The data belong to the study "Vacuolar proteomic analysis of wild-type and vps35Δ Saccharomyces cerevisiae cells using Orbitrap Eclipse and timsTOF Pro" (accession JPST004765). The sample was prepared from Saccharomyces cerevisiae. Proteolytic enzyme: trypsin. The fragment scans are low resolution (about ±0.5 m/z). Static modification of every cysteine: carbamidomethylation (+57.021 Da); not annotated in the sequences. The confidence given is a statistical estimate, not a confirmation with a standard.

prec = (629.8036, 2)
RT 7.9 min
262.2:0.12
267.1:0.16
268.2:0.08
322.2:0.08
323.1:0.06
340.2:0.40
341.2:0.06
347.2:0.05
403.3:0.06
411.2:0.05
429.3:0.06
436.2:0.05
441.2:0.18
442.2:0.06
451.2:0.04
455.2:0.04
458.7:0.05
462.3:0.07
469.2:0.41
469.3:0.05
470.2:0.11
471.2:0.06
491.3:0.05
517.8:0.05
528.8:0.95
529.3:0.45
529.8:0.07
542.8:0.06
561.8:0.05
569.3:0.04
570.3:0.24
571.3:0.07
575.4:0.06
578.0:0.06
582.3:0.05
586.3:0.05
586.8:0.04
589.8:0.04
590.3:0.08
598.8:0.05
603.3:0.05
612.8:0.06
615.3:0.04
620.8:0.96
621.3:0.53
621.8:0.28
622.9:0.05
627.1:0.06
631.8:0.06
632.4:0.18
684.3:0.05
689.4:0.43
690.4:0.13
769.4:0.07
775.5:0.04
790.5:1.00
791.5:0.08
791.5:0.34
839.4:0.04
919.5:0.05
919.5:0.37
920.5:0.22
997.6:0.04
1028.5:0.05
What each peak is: 790.5 y8; 620.8 parent-H2O++; 528.8 y10++; 689.4 y7; 469.2 b4; 340.2 b3; 919.5 y9; 570.3 b5; 920.5 y9 13C; 632.4 y6; 441.2 a4; 690.4 y7 13C; 262.2 y2; 322.2 b3-H2O; 791.5 y8 13C; 571.3 b5 13C; 769.4 a8; 462.3 y4; 575.4 y5; 684.3 b7; 586.3 y11++; 451.2 b4-H2O; 997.6 b10
Sequences that fit: {"SDHETGGLVTSR": "99%"}
Matched intensity: 62% | Bond coverage: 9 of 11 | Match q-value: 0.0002 | Protein match: Repressible alkaline phosphatase (PHO8, P11491) | Protein positions: 372-383 | Organism: Saccharomyces cerevisiae | Observed mass: 1257.593 Da | Peptide ends: one end was not made by the enzyme